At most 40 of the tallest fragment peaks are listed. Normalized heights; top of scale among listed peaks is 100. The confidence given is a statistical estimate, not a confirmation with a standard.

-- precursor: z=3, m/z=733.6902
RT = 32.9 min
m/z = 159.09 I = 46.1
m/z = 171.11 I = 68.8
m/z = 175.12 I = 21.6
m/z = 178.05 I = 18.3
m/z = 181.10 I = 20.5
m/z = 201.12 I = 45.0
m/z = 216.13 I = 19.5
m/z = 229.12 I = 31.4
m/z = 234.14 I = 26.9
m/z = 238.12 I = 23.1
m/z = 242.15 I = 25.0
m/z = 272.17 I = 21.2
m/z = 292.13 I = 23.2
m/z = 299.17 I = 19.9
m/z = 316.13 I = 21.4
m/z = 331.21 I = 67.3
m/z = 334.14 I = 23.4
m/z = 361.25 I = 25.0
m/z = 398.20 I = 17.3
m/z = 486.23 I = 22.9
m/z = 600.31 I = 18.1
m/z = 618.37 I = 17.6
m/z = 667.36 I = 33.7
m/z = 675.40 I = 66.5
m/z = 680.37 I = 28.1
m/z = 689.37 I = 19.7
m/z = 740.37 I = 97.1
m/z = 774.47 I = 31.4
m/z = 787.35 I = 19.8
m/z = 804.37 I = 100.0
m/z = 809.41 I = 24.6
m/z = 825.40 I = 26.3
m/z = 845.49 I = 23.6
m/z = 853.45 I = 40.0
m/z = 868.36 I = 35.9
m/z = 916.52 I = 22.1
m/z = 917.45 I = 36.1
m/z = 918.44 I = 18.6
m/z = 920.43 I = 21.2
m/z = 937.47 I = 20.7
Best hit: (+42.01)-KQTIENSQGAYQEAFDISK
Estimated confidence: uncertain
Precursor neutral mass: 2198.049 Da
Matched peaks:
m/z = 159.09 I = 46.1 label = ?
m/z = 171.11 I = 68.8 label = b1
m/z = 175.12 I = 21.6 label = ?
m/z = 178.05 I = 18.3 label = ?
m/z = 181.10 I = 20.5 label = ?
m/z = 201.12 I = 45.0 label = ?
m/z = 216.13 I = 19.5 label = y2-H2O
m/z = 229.12 I = 31.4 label = ?
m/z = 234.14 I = 26.9 label = y2
m/z = 238.12 I = 23.1 label = ?
m/z = 242.15 I = 25.0 label = ?
m/z = 272.17 I = 21.2 label = ?
m/z = 292.13 I = 23.2 label = int GAY
m/z = 299.17 I = 19.9 label = b2
m/z = 316.13 I = 21.4 label = ?
m/z = 331.21 I = 67.3 label = ?
m/z = 334.14 I = 23.4 label = ?
m/z = 361.25 I = 25.0 label = ?
m/z = 398.20 I = 17.3 label = ?
m/z = 486.23 I = 22.9 label = ?
m/z = 600.31 I = 18.1 label = ?
m/z = 618.37 I = 17.6 label = ?
m/z = 667.36 I = 33.7 label = ?
m/z = 675.40 I = 66.5 label = ?
m/z = 680.37 I = 28.1 label = y6
m/z = 689.37 I = 19.7 label = ?
m/z = 740.37 I = 97.1 label = ?
m/z = 774.47 I = 31.4 label = ?
m/z = 787.35 I = 19.8 label = b14-NH3 2+
m/z = 804.37 I = 100.0 label = ?
m/z = 809.41 I = 24.6 label = y7
m/z = 825.40 I = 26.3 label = b7-H2O
m/z = 845.49 I = 23.6 label = ?
m/z = 853.45 I = 40.0 label = ?
m/z = 868.36 I = 35.9 label = ?
m/z = 916.52 I = 22.1 label = ?
m/z = 917.45 I = 36.1 label = ?
m/z = 918.44 I = 18.6 label = ?
m/z = 920.43 I = 21.2 label = y8-NH3
m/z = 937.47 I = 20.7 label = y8

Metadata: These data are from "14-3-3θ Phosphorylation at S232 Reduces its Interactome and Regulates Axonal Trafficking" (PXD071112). Source species: Mus musculus. Sample conditions: material: cerebral cortex; genotype: Cre control; sex: male; time: 3 months of age; extract: anti-14-3-3θ immunoprecipitation. Proteins were subjected to digestion with trypsin. These are HCD spectra acquired on LTQ Orbitrap Velos.